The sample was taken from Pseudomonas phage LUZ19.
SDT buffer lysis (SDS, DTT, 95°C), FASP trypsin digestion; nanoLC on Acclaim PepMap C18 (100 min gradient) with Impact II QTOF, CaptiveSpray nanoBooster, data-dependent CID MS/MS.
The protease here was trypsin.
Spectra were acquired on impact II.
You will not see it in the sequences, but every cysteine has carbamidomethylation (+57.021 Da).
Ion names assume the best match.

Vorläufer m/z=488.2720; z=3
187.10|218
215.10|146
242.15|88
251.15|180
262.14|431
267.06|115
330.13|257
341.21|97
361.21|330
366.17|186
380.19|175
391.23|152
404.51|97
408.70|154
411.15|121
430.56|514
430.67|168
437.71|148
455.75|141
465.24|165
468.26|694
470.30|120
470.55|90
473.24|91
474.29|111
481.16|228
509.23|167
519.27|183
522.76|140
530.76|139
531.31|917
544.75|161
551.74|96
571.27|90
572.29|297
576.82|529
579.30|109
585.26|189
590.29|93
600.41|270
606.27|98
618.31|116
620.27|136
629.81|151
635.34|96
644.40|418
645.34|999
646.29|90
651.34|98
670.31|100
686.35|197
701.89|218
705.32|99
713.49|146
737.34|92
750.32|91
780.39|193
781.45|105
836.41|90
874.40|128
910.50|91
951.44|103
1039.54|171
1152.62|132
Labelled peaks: y5 (600.41), y6 +L (713.49), b5 (590.29), b6 +C (750.32), y4-NH3 (470.30), b5-H2O (572.29)
Shortlist:
#1 KFDQACLIQVIK [90%]
Modifications: only the fixed ones | Molecular formula: C66H111N17O18S | Monoisotopic mass: 1461.8014 Da | Error: -4.9 ppm | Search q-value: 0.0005 | From protein: Major capsid protein (gp32, A9J7B7) | Residues: 125-136 | Protein's organism: Pseudomonas phage